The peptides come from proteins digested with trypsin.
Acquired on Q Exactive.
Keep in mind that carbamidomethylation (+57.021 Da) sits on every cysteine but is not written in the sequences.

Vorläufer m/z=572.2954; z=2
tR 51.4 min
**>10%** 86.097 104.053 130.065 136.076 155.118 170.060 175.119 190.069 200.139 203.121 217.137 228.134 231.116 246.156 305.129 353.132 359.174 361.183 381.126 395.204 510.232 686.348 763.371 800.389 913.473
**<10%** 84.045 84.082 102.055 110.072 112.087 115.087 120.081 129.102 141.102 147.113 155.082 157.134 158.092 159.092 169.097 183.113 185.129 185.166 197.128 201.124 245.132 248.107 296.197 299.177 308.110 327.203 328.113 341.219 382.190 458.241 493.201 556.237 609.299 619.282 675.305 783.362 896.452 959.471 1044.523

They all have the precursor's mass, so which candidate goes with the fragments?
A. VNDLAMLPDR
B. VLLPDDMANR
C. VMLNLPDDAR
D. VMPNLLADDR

Choice C, VMLNLPDDAR. Matches among the b and y ions: 2 for A, 2 for B, 9 for C and 4 for D.

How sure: secure
Peak assignments: 203.121 a2, 86.097 imm(L/I), 246.156 y2, 231.116 b2, 913.473 y8, 800.389 y7, 175.119 y1, 228.134 LN internal, 686.348 y6, 361.183 y3, 104.053 imm(M), 359.174 MLN internal, 217.137 ML-CO internal, 200.139 LN-CO internal, 556.237 y5-NH3, 783.362 y7-NH3, 158.092 y1-NH3, 245.132 ML internal, 458.241 b4, 112.087 imm(R-NH3), 341.219 LNL internal, 1044.523 y9, 896.452 y8-NH3, 328.113 PDD internal